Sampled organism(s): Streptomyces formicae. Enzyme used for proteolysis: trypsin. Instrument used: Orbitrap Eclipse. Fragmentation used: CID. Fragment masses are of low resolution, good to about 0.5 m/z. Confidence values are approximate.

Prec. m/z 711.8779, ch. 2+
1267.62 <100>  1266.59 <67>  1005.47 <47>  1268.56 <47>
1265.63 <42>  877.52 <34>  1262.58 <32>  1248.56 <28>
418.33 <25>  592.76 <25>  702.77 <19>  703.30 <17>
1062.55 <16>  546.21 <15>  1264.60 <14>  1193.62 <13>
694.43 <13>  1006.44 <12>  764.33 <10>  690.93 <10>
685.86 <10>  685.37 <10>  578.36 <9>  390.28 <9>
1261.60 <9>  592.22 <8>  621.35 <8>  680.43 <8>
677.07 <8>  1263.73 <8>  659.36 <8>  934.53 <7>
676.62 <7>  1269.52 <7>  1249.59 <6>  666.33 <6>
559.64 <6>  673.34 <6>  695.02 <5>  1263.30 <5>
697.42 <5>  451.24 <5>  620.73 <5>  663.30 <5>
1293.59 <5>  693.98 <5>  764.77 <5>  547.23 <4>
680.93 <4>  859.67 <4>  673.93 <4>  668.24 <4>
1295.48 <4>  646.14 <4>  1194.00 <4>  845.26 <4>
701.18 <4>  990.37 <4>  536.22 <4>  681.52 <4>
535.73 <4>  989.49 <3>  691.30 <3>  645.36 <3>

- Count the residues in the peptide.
  9 amino acid residues.

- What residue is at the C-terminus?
  Arginine [R].

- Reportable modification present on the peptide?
  Affirmative: a TMTpro tag on the N-terminus and carbamidomethylation on C2.

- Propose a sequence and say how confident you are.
  (+304.21)-IC(+57.02)WLGQGER
Confidence: confident, 99%

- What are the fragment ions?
  1005.47 = y8, 877.52 = b4, 1248.56 = b8, 418.33 = b1, 702.77 = parent-H2O^2, 1062.55 = b6, 546.21 = y5, 1006.44 = y8 isotope, 764.33 = b3, 578.36 = b2, 390.28 = a1, 659.36 = y6, 934.53 = b5, 1249.59 = b8 isotope, 547.23 = y5 isotope

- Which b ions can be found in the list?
  b1, b2, b3, b4, b5, b6 and b8.

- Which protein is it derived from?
  Urocanate hydratase (hutU, A0A291Q9T0), residues 404 to 412.

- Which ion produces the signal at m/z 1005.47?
  For m/z 1005.47, the assignment is y8: the last 8 residues (CWLGQGER), charge 1+.

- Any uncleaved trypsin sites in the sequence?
  The peptide contains none.